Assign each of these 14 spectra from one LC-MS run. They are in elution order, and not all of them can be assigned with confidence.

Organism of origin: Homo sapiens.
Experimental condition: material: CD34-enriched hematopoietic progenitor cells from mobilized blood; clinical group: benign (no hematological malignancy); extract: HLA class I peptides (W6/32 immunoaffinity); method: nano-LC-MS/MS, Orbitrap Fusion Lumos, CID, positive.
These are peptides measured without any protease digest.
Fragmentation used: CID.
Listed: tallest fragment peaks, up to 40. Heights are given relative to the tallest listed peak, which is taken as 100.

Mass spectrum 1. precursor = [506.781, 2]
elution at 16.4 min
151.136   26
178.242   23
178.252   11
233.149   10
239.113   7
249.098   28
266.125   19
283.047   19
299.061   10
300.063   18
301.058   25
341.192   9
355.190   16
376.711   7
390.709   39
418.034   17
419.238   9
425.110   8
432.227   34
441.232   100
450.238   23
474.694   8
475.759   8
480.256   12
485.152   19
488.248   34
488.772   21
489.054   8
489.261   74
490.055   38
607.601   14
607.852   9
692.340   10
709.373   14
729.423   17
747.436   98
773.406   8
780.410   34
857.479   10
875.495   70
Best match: HQSRTVATL
Match confidence: strong
Share of listed intensity explained: 52%
Backbone bonds with an ion: 5 of 8
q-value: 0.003
Matched peaks: y2 233.15, b2-NH3 249.10, b2 266.13, b6++ 355.19, b7++ 390.71, b8-H2O++ 432.23, b8++ 441.23, b6-NH3 692.34, b6 709.37, y7-H2O 729.42, y7 747.44, b7 780.41, y8-H2O 857.48, y8 875.50

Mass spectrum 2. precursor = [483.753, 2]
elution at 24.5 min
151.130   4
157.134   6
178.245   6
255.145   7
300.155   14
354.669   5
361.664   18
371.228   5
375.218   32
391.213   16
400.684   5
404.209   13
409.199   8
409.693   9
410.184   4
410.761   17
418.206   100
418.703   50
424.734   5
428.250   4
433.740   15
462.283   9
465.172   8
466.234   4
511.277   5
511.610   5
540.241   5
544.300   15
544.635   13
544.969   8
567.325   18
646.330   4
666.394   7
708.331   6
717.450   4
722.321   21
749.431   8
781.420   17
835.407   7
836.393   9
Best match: HRDSPEIL
Match confidence: weak
Matched peaks: b6++ 361.66, b7-NH3++ 409.69, b7++ 418.21, b6 722.32, b7 835.41
Probably co-isolated: ALDVSPKHV (2+, m/z 483.27): y2 255.15, b3 300.16, y5 567.33, y6 666.39, y7 781.42

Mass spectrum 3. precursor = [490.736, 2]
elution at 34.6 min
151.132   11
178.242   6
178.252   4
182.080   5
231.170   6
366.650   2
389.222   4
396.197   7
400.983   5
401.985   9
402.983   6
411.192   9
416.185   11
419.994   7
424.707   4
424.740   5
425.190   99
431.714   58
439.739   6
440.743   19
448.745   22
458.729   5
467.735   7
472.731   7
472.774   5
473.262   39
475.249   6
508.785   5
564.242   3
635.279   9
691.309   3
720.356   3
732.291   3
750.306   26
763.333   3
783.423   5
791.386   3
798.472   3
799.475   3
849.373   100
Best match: YRDEADVL
Match confidence: strong
Share of listed intensity explained: 48%
Backbone bonds with an ion: 4 of 7
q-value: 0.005
Matched peaks: y2 231.17, b6-H2O++ 366.65, b7-H2O++ 416.19, b7++ 425.19, b4 564.24, b5 635.28, b6-H2O 732.29, b6 750.31, b7 849.37

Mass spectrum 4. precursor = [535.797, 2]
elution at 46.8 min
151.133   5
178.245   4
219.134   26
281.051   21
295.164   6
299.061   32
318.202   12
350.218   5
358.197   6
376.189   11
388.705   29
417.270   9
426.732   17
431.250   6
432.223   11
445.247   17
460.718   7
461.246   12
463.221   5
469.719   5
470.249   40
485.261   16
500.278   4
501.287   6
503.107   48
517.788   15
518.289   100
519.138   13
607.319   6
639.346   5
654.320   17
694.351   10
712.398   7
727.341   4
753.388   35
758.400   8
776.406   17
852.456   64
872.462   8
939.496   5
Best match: THSNTIVVSL
Match confidence: moderate
Matched peaks: y2 219.13, y3 318.20, y4 417.27, b8++ 426.73, b9-H2O++ 461.25, b9++ 470.25, b6 654.32, b7 753.39, b8 852.46, b9 939.50

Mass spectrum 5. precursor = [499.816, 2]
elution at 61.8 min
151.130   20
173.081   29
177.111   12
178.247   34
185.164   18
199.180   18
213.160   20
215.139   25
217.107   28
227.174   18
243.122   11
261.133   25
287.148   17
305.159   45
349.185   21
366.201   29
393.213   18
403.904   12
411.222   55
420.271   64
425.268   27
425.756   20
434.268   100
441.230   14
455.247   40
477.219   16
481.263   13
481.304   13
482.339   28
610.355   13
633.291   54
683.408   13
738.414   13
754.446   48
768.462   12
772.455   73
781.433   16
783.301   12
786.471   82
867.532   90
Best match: IVAAKEAALI
Match confidence: moderate
Matched peaks: a2 185.16, b2 213.16, y2-H2O 227.17, b9-H2O++ 425.27, b9-NH3++ 425.76, b9++ 434.27, b7 683.41, b8 754.45, y8-H2O 768.46, y8 786.47, b9 867.53

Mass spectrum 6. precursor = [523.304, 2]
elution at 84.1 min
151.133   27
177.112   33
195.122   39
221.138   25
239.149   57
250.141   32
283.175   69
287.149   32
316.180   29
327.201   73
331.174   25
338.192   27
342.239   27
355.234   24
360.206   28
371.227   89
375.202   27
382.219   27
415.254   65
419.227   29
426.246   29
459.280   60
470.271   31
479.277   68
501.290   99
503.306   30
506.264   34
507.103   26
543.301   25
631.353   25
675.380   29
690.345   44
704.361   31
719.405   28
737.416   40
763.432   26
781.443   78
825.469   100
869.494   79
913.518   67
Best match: unidentified

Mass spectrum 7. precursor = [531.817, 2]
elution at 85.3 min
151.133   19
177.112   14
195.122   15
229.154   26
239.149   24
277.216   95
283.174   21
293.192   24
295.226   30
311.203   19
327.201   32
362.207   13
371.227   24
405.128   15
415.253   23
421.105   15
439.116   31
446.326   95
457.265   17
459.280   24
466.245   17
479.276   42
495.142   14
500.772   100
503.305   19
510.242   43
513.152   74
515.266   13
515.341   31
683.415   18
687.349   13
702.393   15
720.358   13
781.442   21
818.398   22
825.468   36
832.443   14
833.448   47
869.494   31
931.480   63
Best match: unknown

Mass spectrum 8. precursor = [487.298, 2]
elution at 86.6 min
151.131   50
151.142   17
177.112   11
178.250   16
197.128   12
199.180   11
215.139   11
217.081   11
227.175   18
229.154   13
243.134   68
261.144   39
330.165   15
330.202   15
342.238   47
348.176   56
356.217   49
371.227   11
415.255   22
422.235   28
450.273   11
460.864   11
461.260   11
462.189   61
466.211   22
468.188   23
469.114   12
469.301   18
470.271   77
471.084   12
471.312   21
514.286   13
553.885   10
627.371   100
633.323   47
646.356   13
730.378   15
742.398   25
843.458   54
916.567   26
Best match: no reliable match

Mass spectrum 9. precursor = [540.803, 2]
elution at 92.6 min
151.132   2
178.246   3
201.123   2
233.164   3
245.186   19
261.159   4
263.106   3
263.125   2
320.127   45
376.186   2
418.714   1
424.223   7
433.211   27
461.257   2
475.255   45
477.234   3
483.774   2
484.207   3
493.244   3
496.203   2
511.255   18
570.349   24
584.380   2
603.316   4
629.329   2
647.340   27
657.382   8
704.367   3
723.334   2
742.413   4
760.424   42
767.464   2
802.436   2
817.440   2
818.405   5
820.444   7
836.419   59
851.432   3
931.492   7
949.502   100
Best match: FLYSPVLLE
Match confidence: strong
Other possibilities: LFEADFILL (very weak)
Share of listed intensity explained: 13%
Backbone bonds with an ion: 3 of 8
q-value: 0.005
Matched peaks (top candidate): a2 233.16, b2 261.16, b3 424.22, b4-H2O 493.24, b4 511.26, y5 570.35, y6 657.38
Probably co-isolated: DIFTGLIGPM[+15.9949] (2+, m/z 540.28): y2 263.11, y3 320.13, b3 376.19, y4 433.21, b4 477.23, y6 603.32, b6 647.34, y7 704.37, b7 760.42, b8 817.44, y8 851.43

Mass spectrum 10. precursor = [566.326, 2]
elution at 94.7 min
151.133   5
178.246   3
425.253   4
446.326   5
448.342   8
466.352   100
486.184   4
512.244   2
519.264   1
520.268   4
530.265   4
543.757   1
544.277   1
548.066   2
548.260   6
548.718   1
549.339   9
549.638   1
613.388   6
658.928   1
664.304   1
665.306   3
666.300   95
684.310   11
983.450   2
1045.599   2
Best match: none found

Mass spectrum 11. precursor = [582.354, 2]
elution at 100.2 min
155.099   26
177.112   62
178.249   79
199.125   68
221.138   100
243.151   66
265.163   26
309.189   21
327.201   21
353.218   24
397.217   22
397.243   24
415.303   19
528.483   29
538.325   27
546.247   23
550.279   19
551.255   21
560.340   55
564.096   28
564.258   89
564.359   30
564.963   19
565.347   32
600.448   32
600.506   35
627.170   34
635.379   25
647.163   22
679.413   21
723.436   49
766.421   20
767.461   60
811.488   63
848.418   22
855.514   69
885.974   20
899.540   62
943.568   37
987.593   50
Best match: not identified

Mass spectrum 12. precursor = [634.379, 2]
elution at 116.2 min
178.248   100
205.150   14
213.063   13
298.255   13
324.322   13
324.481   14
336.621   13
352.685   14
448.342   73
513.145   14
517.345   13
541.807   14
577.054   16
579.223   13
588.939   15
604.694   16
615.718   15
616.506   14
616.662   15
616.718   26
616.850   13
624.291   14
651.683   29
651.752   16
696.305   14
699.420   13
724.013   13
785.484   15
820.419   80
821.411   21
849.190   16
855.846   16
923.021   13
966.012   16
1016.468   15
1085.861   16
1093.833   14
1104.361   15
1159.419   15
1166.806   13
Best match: unknown

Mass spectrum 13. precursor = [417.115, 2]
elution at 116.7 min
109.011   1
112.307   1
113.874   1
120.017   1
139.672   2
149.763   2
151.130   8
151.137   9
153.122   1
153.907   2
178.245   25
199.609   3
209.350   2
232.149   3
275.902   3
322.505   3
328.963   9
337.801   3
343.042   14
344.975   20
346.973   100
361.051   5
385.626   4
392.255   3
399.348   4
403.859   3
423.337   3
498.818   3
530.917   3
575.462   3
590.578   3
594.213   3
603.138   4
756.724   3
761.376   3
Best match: no reliable match

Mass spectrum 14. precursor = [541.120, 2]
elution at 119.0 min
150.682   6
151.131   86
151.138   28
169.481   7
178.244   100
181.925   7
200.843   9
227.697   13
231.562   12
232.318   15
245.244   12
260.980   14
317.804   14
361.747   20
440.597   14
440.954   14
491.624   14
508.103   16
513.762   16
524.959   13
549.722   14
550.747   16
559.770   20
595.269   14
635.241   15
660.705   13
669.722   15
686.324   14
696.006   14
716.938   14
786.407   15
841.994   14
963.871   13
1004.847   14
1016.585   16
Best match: no peptide assigned